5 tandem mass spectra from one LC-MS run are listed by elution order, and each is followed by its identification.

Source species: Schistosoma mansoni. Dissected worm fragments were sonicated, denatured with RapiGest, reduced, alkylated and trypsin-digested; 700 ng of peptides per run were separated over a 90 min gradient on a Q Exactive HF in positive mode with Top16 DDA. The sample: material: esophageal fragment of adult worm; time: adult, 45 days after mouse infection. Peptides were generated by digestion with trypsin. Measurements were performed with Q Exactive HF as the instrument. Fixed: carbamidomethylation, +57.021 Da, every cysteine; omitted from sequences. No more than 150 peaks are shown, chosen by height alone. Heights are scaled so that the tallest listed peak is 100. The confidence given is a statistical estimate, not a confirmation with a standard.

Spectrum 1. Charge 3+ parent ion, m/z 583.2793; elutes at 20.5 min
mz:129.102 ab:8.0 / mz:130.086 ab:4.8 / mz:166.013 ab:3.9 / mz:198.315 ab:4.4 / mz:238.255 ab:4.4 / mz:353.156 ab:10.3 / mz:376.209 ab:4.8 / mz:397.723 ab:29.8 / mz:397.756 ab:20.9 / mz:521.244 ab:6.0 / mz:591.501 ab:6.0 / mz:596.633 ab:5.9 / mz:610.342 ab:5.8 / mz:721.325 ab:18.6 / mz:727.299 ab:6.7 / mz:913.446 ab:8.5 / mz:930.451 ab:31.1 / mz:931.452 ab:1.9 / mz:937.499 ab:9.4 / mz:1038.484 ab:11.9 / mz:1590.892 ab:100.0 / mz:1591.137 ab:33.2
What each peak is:
y9 930.451
b3 353.156
b5 521.244
b7 721.325
y1-H2O 129.102
y1-NH3 130.086
y9 iso1 931.452
Rank 1: HSQPAAEPGPDTTSPQK
Match confidence: fairly confident, 90%
Matched intensity: 24%
Bonds covered: 4 of 16
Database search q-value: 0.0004
From protein: Ubiquitin associated protein 2 (A0A5K4F6F3)
Stretches of unproven order: H1-Q3, P4-A5, A6-E7, G9-K17

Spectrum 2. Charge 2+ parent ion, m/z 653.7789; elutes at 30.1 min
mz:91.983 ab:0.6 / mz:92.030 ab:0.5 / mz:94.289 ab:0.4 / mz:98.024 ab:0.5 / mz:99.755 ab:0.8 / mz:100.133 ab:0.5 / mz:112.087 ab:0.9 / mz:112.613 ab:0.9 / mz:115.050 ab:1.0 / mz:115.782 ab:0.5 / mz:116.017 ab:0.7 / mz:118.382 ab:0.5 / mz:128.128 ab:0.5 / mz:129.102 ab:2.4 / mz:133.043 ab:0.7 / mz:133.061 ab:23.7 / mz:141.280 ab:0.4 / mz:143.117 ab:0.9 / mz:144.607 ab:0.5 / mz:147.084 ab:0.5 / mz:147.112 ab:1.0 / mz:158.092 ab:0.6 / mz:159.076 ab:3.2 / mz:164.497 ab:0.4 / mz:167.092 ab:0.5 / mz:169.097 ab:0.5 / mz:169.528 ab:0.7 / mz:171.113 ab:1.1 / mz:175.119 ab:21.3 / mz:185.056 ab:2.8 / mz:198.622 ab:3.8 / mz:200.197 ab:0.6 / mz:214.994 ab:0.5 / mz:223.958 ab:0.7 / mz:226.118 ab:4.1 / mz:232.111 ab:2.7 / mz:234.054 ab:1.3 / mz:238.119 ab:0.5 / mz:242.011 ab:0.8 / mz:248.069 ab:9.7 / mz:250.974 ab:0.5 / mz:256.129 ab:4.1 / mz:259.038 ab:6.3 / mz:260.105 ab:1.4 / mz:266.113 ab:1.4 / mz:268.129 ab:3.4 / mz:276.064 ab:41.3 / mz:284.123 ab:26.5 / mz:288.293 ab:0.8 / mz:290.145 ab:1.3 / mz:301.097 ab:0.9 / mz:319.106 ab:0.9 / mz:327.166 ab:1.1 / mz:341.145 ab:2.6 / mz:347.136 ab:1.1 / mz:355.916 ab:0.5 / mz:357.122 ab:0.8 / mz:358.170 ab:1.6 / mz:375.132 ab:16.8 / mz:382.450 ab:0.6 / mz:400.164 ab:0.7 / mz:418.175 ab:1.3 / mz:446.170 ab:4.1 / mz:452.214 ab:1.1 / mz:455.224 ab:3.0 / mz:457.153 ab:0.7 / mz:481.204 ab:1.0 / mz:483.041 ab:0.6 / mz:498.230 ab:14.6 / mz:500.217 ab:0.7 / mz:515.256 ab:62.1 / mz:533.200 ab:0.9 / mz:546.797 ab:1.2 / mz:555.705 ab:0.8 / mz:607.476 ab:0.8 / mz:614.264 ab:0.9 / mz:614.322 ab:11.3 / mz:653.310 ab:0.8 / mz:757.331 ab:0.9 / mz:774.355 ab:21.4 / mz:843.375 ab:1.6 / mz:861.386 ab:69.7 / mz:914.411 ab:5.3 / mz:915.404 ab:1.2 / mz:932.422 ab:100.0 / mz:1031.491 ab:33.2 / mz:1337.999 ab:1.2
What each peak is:
y1 175.119
y2 290.145
y4 515.256
y5 614.322
y6 774.355
y7 861.386
y8 932.422
y9 1031.491
b2 276.064
b3 375.132
b4 446.170
b5 533.200
y1-NH3 158.092
y4-NH3 498.230
y6-NH3 757.331
y7-H2O 843.375
y8-H2O 914.411
b3-H2O 357.122
a2 248.069
a3 347.136
a4 418.175
internal VA-CO 143.117
internal AS 159.076
internal VA 171.113
internal PQ 226.118
internal CV-CO 232.111
internal CV 260.105
internal ASC-H2O 301.097
internal ASC 319.106
internal PQD 341.145
imm. R-NH3 112.087
imm. C(cam) 133.043
Rank 1: DCVASCVPQDR
Match confidence: confident, 99%
Matched intensity: 80%
Bonds covered: 8 of 10
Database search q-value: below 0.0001
From protein: DIF_5 (B8Y6H3)
Stretches of unproven order: D1-C2, P8-Q9

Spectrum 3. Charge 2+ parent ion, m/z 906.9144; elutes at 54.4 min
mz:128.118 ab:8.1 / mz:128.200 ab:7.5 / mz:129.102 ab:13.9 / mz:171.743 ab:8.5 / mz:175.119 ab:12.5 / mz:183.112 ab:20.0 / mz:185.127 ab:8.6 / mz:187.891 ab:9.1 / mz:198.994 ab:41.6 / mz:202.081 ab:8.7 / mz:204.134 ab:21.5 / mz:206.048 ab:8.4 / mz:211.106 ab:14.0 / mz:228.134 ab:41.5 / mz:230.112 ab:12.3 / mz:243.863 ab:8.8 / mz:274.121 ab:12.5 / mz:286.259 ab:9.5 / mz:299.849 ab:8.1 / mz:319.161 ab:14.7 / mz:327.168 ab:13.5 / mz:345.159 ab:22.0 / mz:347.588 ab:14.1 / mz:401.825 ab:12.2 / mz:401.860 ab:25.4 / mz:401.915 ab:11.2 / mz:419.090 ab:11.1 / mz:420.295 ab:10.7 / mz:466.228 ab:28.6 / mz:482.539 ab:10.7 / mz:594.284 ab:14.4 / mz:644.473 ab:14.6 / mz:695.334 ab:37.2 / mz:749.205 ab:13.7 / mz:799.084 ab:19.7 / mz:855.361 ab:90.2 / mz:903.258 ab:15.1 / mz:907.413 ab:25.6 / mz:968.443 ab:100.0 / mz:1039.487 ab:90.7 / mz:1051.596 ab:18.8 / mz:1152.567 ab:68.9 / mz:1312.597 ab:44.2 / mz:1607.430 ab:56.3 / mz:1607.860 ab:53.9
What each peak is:
y2 204.134
y3 319.161
y4 466.228
y5 594.284
y6 695.334
y7 855.361
y8 968.443
y9 1039.487
y10 1152.567
y11 1312.597
b2 228.134
y1-H2O 129.102
b2-NH3 211.106
internal LA 185.127
internal NS 202.081
internal TQ 230.112
internal CL 274.121
internal ACL 345.159
Rank 1: LNSDACLALCTQFDGK
Match confidence: confident, 99%
Matched intensity: 58%
Bonds covered: 11 of 15
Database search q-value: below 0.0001
From protein: Voltage-dependent anion-selective channel,putative (G4M1U8)
Stretches of unproven order: L1-N2, S3-A5, G15-K16

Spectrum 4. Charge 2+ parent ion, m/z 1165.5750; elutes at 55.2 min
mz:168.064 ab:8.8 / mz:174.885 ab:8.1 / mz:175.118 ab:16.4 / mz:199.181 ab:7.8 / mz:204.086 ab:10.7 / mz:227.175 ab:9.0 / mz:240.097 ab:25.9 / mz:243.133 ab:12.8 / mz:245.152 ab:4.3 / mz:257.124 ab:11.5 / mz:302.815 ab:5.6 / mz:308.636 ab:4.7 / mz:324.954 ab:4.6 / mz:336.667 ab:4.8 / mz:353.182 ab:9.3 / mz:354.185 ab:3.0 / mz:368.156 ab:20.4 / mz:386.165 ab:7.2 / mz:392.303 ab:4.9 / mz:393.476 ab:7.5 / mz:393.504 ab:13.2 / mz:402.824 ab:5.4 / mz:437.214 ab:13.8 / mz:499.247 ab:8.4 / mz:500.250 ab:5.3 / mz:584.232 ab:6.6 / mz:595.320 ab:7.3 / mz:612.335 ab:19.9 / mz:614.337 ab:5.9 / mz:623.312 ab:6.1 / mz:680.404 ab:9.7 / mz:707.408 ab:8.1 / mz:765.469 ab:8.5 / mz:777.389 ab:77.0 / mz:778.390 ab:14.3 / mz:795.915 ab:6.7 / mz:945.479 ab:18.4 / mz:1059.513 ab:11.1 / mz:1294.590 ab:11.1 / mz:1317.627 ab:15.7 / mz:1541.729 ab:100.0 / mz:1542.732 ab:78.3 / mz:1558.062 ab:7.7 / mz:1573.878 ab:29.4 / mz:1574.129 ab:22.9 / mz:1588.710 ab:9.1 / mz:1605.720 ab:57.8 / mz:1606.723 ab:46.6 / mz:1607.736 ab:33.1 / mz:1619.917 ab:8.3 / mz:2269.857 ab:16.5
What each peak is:
y1 175.118
y3 437.214
y5 623.312
y7 777.389
y9 945.479
y11 1059.513
y16 1605.720
b2 227.175
b5 612.335
y16-CH4SO 1541.729
y16-NH3 1588.710
b6-H2O 707.408
a2 199.181
internal EQQ-H2O 368.156
internal EQQ 386.165
internal LEQQ 499.247
internal LEQQ iso1 500.250
y7 iso1 778.390
y16-CH4SO iso1 1542.732
y16 iso1 1606.723
y16 iso2 1607.736
Rank 1: ILEQQLPQSSM[Oxidation]GGPAPGSVFDR
Match confidence: fairly confident, 90%
Matched intensity: 65%
Bonds covered: 9 of 21
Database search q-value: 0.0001
From protein: PDZ domain-containing protein (G4V895)
Stretches of unproven order: E3-Q5, P7-M11, P14-A15, P16-G17, S18-V19, F20-D21

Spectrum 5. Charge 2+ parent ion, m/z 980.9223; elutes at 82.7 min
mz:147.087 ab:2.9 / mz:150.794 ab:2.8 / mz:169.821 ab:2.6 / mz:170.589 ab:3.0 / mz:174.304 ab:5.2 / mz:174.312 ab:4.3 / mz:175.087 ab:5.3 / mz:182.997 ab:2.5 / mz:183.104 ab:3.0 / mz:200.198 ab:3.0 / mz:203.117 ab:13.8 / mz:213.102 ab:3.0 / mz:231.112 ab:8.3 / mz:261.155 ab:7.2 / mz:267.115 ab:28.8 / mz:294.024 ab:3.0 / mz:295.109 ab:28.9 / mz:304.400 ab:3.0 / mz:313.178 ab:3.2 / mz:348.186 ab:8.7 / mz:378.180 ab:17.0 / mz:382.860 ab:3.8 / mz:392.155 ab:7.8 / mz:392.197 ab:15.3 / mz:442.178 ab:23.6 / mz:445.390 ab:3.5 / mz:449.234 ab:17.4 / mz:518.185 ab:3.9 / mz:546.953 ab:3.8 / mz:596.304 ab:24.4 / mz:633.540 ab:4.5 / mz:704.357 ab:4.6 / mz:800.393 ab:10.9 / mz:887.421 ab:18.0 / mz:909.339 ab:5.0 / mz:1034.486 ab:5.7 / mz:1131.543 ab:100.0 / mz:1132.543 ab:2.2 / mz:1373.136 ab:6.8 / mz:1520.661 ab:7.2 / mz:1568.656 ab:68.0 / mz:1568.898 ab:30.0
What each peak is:
y3 261.155
y4 348.186
y5 449.234
y6 596.304
y8 800.393
y9 887.421
y10 1034.486
y11 1131.543
b2 295.109
b3 442.178
b2-CH4SO 231.112
b3-CH4SO 378.180
b8-H2O 909.339
a2 267.115
y11 iso1 1132.543
Rank 1: M[Oxidation]FFGTDDPFSGFFTSGGK
Match confidence: confident, 99%
Matched intensity: 58%
Bonds covered: 10 of 17
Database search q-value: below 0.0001
From protein: DnaJ homolog subfamily B member 13 (G4VQD2)
Stretches of unproven order: M1-F2, G4-D7, G11-F12, G16-K18